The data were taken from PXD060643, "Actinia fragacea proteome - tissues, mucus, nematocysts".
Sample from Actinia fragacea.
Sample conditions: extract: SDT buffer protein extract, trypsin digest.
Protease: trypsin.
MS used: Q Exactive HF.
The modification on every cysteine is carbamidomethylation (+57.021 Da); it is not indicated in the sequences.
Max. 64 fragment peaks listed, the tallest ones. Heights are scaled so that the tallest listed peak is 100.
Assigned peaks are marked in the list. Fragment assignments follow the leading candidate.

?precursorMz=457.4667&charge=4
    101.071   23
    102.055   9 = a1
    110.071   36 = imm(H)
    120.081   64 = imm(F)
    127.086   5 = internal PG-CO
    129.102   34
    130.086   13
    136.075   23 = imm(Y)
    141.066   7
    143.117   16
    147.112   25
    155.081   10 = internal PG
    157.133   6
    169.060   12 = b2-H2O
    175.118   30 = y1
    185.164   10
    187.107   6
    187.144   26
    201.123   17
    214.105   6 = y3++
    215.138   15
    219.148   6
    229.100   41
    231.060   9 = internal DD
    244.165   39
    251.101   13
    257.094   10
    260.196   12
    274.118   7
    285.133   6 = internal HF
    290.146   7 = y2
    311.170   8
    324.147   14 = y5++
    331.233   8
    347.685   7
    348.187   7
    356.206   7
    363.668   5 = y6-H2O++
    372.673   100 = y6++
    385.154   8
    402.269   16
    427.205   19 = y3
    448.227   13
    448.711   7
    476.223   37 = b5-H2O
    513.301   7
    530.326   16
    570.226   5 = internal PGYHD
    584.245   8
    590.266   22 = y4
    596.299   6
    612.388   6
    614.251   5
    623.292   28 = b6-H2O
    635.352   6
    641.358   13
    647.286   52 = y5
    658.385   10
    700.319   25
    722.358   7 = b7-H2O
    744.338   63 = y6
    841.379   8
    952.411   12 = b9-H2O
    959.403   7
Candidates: {"EGGIHFVDDLPGYHDR": 0.90}
Modifications: none
Monoisotopic mass: 1825.8384 Da
Intensity explained: 53%
Bond coverage: 6 of 15
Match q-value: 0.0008
Order not fixed by the main ion series: E1-L10